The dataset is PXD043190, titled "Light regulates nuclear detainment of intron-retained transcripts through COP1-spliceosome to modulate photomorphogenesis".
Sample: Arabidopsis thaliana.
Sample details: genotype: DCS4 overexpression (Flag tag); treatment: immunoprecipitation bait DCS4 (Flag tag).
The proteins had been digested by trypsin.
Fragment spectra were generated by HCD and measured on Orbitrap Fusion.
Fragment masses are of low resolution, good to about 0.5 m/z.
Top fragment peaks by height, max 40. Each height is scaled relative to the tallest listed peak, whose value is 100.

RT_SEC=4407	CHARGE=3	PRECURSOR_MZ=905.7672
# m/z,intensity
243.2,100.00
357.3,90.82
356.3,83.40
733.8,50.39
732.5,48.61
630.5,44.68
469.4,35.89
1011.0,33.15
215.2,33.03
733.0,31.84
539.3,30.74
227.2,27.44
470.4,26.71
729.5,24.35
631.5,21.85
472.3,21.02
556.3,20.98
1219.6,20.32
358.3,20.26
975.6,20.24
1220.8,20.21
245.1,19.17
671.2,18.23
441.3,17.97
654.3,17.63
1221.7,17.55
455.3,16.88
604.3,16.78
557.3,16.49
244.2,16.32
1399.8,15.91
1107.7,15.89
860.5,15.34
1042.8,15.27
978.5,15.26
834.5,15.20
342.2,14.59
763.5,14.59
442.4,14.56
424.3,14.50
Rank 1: IELLIDPGTWNPM[+15.9949]DEDMVSADPIK
Est. probability: 0.90
Chemical formula: C119H187N27O41S2 | Theoretical neutral mass: 2714.2819 Da | Precursor error: -0.8 ppm | Share of listed intensity explained: 57% | Observed mass: 2714.280 Da
Peak annotations:
357.3  y3
472.3  y4
630.5  y6
729.5  y7
860.5  y8
975.6  y9
1219.6  y11
732.5  y13++
243.2  b2
356.3  b3
469.4  b4
455.3  y4-NH3
834.5  b8-NH3
215.2  a2
441.3  a4
358.3  y3 isotope
631.5  y6 isotope